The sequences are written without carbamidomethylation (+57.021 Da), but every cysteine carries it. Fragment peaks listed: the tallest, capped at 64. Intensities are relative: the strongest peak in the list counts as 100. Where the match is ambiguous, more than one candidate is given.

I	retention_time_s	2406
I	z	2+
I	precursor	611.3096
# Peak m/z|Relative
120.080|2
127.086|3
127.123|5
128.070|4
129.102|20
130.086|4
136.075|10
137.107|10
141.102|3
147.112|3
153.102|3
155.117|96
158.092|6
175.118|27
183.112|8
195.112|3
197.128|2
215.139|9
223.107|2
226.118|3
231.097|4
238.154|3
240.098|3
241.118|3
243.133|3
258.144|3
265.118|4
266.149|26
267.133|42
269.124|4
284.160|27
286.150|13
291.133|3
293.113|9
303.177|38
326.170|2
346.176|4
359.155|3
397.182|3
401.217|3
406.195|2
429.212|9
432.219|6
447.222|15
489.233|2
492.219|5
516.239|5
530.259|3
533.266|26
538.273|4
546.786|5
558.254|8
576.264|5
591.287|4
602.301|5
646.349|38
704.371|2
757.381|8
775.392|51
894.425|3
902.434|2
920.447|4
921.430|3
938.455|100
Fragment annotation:
* 175.118 = y1
* 303.177 = y2
* 432.219 = y3
* 533.266 = y4
* 267.133 = y4(2+)
* 646.349 = y5
* 775.392 = y6
* 938.455 = y7
* 284.160 = b2
* 447.222 = b3
* 576.264 = b4
* 158.092 = y1-NH3
* 286.150 = y2-NH3
* 516.239 = y4-NH3
* 757.381 = y6-H2O
* 920.447 = y7-H2O
* 921.430 = y7-NH3
* 266.149 = b2-H2O
* 429.212 = b3-H2O
* 558.254 = b4-H2O
* 128.070 = a1
* 602.301 = precursor-H2O(2+)
* 197.128 = internal IT-H2O
* 215.139 = internal IT
* 231.097 = internal TE
* 243.133 = internal EI
* 265.118 = internal YE-CO
* 293.113 = internal YE
* 359.155 = internal TEQ
* 406.195 = internal YEI
* 136.075 = Y immonium
Rank 1: (+26)-EKYEITEQR
Confidence: low
Could also be: none close

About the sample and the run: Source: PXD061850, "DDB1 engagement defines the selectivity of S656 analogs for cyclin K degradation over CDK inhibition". Species: Homo sapiens. Conditions of this sample: strain: OCI-AML5; material: cells. The protease here was trypsin. Spectra were acquired by HCD fragmentation; the instrument was Q Exactive HF.